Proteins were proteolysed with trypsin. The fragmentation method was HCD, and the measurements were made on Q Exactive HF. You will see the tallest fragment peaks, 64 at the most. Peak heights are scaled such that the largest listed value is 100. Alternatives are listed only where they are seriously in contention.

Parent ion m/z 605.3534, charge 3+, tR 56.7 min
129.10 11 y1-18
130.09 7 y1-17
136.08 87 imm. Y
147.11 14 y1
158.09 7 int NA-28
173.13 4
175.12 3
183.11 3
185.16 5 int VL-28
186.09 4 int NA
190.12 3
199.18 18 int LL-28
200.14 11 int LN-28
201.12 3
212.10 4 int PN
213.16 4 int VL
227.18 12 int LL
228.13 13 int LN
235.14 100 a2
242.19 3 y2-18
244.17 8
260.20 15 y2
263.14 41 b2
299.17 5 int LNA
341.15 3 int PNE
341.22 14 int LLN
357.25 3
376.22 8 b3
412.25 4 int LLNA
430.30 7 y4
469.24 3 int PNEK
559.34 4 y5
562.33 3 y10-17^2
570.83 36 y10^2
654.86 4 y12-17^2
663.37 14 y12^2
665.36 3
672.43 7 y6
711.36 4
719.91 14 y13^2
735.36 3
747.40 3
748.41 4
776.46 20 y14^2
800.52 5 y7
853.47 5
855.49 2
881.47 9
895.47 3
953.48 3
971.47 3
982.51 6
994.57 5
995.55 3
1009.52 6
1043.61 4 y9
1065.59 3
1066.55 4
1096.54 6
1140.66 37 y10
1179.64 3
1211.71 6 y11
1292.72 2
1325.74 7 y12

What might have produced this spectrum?
YVLLNAPNEKLEGILK, 99%